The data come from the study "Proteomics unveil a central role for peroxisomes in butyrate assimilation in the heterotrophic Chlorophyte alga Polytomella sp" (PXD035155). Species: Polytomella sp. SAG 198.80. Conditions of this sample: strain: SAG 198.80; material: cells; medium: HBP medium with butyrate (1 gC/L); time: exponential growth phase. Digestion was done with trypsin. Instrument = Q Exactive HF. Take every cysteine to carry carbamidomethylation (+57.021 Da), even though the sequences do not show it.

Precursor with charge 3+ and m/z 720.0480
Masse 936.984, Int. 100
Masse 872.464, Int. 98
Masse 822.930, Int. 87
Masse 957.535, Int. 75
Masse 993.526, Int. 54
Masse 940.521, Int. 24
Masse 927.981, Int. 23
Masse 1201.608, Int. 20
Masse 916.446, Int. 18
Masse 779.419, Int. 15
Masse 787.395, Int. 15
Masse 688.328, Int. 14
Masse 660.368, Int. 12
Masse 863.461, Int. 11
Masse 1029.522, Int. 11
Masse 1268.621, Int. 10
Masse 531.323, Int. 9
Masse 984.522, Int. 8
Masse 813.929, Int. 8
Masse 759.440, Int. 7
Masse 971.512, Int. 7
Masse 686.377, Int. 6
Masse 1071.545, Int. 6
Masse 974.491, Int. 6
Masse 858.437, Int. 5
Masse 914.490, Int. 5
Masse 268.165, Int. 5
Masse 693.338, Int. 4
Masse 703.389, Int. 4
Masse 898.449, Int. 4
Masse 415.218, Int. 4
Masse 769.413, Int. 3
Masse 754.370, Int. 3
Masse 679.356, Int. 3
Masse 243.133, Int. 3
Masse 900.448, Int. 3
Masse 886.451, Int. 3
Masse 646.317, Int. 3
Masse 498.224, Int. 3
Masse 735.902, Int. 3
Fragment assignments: 243.133 LE internal; 268.165 b_3-H2O; 415.218 b_4; 531.323 y_5; 660.368 y_6; 679.356 y_12²⁺; 735.902 y_13²⁺; 759.440 y_7; 779.419 y_14²⁺; 813.929 y_15-H2O²⁺; 822.930 y_15²⁺; 863.461 y_16-H2O²⁺; 872.464 y_16²⁺; 927.981 y_17-H2O²⁺; 936.984 y_17²⁺; 957.535 b_9; 984.522 y_18-H2O²⁺; 993.526 y_18²⁺; 1201.608 b_11
Interpretation: ATLEVSSIREDPTVEAATLR, firm
Elemental formula: C91H156N26O34
Theoretical neutral mass: 2157.1277 Da
Precursor mass error: -2.6 ppm
Bond coverage: 12 of 19
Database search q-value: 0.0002
From protein: PCI domain-containing protein (PPAR00522_LOCUS5619, A0A7S0UQS6)
Neutral mass: 2157.122 Da